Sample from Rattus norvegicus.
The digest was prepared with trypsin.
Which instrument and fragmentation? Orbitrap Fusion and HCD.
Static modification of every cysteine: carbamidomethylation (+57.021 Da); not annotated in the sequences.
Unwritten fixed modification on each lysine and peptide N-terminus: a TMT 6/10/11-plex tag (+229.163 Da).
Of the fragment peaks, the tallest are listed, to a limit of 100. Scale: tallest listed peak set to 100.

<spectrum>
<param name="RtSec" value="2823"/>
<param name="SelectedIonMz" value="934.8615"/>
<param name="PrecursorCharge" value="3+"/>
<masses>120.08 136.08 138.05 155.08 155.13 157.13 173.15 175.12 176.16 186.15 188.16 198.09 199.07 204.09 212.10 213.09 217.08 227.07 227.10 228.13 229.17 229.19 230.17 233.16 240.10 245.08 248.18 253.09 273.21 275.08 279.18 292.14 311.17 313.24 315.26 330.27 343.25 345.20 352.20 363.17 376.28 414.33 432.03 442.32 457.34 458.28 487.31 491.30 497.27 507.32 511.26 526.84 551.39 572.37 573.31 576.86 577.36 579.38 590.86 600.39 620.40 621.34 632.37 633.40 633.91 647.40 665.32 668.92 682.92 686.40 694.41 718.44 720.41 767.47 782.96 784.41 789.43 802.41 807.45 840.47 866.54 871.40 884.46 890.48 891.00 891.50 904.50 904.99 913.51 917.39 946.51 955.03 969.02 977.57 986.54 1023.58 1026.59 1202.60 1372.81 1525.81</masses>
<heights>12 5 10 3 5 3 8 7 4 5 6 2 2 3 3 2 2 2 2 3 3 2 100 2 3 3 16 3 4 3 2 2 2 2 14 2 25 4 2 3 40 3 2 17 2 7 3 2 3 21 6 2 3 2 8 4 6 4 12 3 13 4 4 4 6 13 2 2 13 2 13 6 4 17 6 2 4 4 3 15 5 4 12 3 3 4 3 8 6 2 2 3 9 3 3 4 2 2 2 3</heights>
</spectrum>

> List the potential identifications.
1. LVHDKELAAEDEQVFLMK (0.99)

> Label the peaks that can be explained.
imm. F	120.08
internal ED-CO	217.08
internal ED-H2O	227.07
internal QV	228.13
tag ion	230.17
internal ED	245.08
internal HD	253.09
a1	315.26
b1	343.25
y1	376.28
a2	414.33
b2	442.32
internal KE	487.31
y2	507.32
a3	551.39
b3	579.38
b6 2+	590.86
internal KEL	600.39
y3	620.40
b7 2+	647.40
b8 2+	682.92
b4	694.41
b9 2+	718.44
y4	767.47
b10 2+	782.96
b11 2+	840.47
y5	866.54
b12 2+	904.99
b13 2+	969.02
y6-NH3	977.57

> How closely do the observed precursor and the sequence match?
Expected m/z 934.8608; deviation +0.7 ppm.

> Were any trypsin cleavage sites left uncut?
Cleavage did not occur after K5; the total is 1.